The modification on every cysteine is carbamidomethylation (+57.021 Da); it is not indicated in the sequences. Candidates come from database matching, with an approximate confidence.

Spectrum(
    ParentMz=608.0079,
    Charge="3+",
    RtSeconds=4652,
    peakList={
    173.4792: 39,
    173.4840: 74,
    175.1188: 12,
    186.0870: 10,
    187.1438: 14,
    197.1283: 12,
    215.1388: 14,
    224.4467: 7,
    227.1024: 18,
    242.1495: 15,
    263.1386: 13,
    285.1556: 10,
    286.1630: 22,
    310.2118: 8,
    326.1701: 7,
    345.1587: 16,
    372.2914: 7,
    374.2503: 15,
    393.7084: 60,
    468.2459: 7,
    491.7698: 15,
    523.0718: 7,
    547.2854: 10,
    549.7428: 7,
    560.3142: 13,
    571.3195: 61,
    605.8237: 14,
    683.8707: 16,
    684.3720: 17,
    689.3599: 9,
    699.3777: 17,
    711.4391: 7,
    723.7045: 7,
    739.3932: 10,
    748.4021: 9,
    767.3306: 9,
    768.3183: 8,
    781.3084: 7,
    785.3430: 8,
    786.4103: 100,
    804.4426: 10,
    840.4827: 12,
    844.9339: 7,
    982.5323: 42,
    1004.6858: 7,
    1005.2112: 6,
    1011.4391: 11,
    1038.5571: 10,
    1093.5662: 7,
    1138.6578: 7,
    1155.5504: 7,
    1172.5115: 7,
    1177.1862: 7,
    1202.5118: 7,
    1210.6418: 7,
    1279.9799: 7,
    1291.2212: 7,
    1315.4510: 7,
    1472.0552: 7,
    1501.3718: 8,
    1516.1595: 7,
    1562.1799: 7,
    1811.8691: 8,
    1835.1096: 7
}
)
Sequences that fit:
  LTLQGVVEPVPEADKAR (0.99)
Modifications: none
Formula: C80H136N22O26
Monoisotopic mass: 1820.9996 Da
Precursor error: +1.2 ppm
Matched intensity: 49%
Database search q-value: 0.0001
Source protein: DUF2470 domain-containing protein (CHLRE_02g098250v5, A8I247)
Observed mass: 1821.002 Da
Peak annotations:
- y(1) +R, 175.12
- y(3) +KA, 374.25
- y(5) +AD, 560.31
- y(6) +E, 689.36
- y(7) +P, 786.41
- y(7)^2, 393.71
- y(9) +PV, 982.53
- y(9)^2, 491.77
- y(11) +VE, 1210.64
- y(11)^2, 605.82
- y(13)^2 +GV, 683.87
- y(15)^2 +LQ, 804.44
- b(2) +LT, 215.14
- b(7), 711.44
- b(8) +E, 840.48
- y(10)-H2O, 1093.57
- y(10)-H2O^2, 547.29
- b(2)-H2O, 197.13
- b(3)-H2O, 310.21
- a(2), 187.14
- EP internal, 227.10
- LQ internal, 242.15
- QGV internal, 285.16
- VEP internal, 326.17
- y(13)^2 isotope, 684.37
Apparently also in the isolation window: ANAQADDVPELQPLADR (3+), giving b(2) 186.09, y(5) 571.32, y(6) 699.38, b(8) 785.34, b(10) 1011.44, y(9) 1038.56

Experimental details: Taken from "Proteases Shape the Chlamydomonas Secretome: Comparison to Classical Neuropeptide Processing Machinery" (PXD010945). Species sampled: Chlamydomonas reinhardtii. Experimental condition: material: soluble secretome of mating gametes; extract: SDS-PAGE gel slice, tryptic digest. The peptides come from proteins digested with trypsin. Acquisition details: instrument Orbitrap Fusion, fragmentation HCD.